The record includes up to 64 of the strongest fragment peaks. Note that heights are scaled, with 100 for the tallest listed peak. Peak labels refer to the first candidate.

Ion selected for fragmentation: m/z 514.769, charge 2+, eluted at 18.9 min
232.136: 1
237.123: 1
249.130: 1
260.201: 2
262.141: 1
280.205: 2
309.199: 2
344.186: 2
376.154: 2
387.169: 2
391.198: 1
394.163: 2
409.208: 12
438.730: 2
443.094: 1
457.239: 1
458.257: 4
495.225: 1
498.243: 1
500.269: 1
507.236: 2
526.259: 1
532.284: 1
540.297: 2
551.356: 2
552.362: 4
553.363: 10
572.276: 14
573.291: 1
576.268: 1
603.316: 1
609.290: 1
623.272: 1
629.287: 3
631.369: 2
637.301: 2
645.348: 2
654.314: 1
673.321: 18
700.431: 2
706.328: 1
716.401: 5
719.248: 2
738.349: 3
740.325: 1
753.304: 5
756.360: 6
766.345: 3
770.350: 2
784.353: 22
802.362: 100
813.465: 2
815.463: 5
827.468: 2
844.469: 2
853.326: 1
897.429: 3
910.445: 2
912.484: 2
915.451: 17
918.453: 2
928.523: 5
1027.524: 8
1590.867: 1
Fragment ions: {"262.141": "y2 +S[+27.9949]K", "409.208": "y3 +F", "572.276": "y4 +Y", "673.321": "y5 +T", "802.362": "y6 +E", "915.451": "y7 +I", "391.198": "y3-H2O", "784.353": "y6-H2O", "897.429": "y7-H2O", "376.154": "int ETY-H2O", "394.163": "int ETY"}
Sequences that fit:
- LIETYFS[+27.9949]K: 90%
Modifications: formylation on S7
Formula: C49H73N9O15
Monoisotopic mass: 1027.5226 Da
Bonds covered: 6 of 7
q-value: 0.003
Protein: Myelin proteolipid protein (Plp1, P60202)
Position in protein: 46-53
Protein's organism: Mus musculus
Neutral mass: 1027.523 Da
Order not shown by the fragments: S7-K8

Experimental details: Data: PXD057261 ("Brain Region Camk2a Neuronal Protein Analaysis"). The sample was prepared from Mus musculus. The digest was prepared with trypsin. MS instrument: timsTOF Pro.